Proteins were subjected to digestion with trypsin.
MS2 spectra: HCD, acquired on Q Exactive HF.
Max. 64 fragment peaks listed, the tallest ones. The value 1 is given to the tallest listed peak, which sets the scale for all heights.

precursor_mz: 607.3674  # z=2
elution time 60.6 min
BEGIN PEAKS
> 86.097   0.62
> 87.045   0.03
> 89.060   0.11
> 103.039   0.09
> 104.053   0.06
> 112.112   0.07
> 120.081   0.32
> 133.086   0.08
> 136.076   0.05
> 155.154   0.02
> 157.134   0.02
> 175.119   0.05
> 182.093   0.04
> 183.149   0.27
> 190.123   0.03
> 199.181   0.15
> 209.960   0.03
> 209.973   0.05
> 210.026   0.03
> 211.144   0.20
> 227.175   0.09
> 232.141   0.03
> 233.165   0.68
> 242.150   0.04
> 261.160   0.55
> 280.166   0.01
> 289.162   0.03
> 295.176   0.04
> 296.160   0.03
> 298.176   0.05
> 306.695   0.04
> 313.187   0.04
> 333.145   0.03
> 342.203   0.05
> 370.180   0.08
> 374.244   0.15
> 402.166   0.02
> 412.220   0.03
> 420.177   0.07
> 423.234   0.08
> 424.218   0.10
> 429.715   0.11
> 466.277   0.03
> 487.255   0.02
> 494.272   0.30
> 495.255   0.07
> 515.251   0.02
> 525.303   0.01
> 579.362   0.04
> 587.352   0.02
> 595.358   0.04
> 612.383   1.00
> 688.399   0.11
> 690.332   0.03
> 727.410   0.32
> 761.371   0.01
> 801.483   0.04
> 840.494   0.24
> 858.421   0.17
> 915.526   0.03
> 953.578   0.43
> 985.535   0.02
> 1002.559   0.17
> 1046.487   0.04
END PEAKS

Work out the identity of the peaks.
y(1): 175.119
y(2): 289.162
y(5): 612.383
y(5)++: 306.695
y(6): 727.410
y(7): 840.494
y(8): 953.578
b(2): 261.160
b(3): 374.244
y(5)-NH3: 595.358
a(2): 233.165
internal PL-CO: 183.149
internal IL-CO: 199.181
internal PL: 211.144
internal IL: 227.175
internal LID: 342.203
L/I immonium: 86.097
F immonium: 120.081

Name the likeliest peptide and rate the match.
FILIDPLINR [secure, 99%]

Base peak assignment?
The ion observed at m/z 612.383 is y(5). It represents the last 5 residues (PLINR), charge 1+.

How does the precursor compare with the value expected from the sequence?
Taking 607.3688 as the calculated m/z, the error equals -2.3 ppm.

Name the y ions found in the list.
y1, y2, y5, y6, y7 and y8.

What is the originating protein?
Slr0907 protein (slr0907, Q55374), residues 837 to 846.